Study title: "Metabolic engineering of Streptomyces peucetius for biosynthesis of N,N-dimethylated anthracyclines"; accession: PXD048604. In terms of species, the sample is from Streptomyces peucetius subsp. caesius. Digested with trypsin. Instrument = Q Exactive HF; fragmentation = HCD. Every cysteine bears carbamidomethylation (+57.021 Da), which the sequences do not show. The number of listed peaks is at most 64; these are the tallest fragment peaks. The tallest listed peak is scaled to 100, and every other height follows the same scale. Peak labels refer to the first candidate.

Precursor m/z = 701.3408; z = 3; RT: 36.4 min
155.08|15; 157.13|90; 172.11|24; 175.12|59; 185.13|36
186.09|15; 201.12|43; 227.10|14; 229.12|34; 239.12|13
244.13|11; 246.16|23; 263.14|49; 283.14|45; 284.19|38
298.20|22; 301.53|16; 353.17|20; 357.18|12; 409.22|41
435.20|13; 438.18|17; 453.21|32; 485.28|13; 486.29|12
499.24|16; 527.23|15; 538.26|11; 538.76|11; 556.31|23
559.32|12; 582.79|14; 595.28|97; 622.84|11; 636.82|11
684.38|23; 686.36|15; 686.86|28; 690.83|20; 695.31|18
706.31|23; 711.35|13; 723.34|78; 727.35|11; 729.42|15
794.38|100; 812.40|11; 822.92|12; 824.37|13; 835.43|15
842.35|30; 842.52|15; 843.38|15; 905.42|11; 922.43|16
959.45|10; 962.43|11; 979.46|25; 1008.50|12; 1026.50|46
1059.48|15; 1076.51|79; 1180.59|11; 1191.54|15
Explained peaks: 794.38 [y7], 595.28 [y5], 157.13 [a2], 1076.51 [y10], 723.34 [y6], 175.12 [y1], 1026.50 [b10], 283.14 [int. PGQ], 201.12 [int. TV], 409.22 [y3], 185.13 [b2], 453.21 [y8-NH3^2], 979.46 [y9], 706.31 [y6-NH3], 246.16 [y2], 353.17 [y6-H2O^2], 922.43 [y8], 1059.48 [y10-NH3], 186.09 [int. NA], 1191.54 [y11], 155.08 [int. PG], 239.12 [int. HT], 711.35 [b7], 1008.50 [b10-H2O], 538.76 [y10^2], 538.26 [y4], 905.42 [y8-NH3], 1180.59 [b12], 962.43 [y9-NH3], 959.45 [y18^2]
Candidate sequences: {"ALFGNAHTVDPGQAQGEYAR": "confident"}
Error: +1.4 ppm
Explained intensity: 62%
Bond coverage: 13 of 19
Observed mass: 2101.001 Da
Residues the ladder does not order: A1-L2, F3-H7, T8-V9